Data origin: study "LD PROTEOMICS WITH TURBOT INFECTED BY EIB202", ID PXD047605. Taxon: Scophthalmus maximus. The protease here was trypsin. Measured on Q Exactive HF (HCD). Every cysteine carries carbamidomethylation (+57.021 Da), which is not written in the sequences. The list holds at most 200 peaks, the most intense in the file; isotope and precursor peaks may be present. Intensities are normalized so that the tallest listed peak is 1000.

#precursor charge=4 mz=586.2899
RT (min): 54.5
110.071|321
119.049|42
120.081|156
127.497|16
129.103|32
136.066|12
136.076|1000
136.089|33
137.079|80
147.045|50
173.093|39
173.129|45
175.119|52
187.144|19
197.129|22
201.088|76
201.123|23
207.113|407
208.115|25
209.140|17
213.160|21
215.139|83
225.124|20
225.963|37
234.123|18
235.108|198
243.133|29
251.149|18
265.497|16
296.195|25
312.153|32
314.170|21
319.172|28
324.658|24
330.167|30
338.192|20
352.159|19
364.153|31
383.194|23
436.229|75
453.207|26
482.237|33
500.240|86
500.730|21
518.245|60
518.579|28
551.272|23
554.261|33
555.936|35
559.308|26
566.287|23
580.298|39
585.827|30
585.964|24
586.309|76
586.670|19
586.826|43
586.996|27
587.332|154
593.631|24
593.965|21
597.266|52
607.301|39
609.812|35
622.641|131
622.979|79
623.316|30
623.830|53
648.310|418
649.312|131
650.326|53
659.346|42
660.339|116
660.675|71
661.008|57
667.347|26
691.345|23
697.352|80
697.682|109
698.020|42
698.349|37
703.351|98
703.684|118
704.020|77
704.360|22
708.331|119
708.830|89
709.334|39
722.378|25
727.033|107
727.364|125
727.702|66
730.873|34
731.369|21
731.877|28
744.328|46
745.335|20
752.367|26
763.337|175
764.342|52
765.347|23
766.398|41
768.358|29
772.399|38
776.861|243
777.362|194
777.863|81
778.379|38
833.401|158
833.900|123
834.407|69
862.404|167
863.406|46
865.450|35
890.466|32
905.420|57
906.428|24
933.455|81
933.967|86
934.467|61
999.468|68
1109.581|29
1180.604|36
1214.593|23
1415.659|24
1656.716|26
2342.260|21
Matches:
  YAELSILHSDTLHVDPDNFR [99%]
Modifications: none | Calculated mass: 2341.1339 Da | Mass error: -1.4 ppm | Matched intensity: 75% | Cleavages seen: 15 of 19 | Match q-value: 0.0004 | Precursor neutral mass: 2341.130 Da | Termini: one end was not made by the enzyme
Explained peaks: 110.071 imm H, 120.081 imm F, 136.076 imm Y, 137.079 imm Y 13C, 173.093 internal-AE-CO, 173.129 internal-LS-CO, 175.119 y1, 187.144 internal-TL-CO, 197.129 internal-TL-H2O, 201.088 internal-AE, 201.123 internal-LS, 207.113 a2, 208.115 a2 13C, 215.139 internal-TL, 225.124 internal-EL-H2O, 235.108 b2, 243.133 internal-EL, 251.149 internal-LH, 312.153 internal-VDP, 314.170 internal-AEL, 324.658 y5 2+, 330.167 internal-ELS, 352.159 internal-HVD, 364.153 b3, 436.229 y3, 453.207 internal-LHSD, 500.240 y8 2+, 518.245 y13 3+, 518.579 y13 3+ 13C, 555.936 y14 3+, 593.631 y15 3+, 593.965 y15 3+ 13C, 607.301 y10 2+, 622.641 y16 3+, 622.979 y16 3+ 13C, 623.316 y16 3+ 13C2, 648.310 y5, 649.312 y5 13C, 659.346 b6-H2O, 660.339 y17 3+, 660.675 y17 3+ 13C, 661.008 y17 3+ 13C2, 703.351 y18 3+, 703.684 y18 3+ 13C, 704.020 y18 3+ 13C2, 704.360 y18 3+ 13C3, 708.331 y12 2+, 708.830 y12 2+ 13C, 709.334 y12 2+ 13C2, 727.033 y19 3+, 727.364 y19 3+ 13C, 727.702 y19 3+ 13C2, 763.337 y6, 764.342 y6 13C, 765.347 y6 13C2, 776.861 y13 2+, 777.362 y13 2+ 13C, 777.863 y13 2+ 13C2, 833.401 y14 2+, 833.900 y14 2+ 13C, 834.407 y14 2+ 13C2, 862.404 y7, 863.406 y7 13C, 933.455 y16 2+, 999.468 y8, 1415.659 y12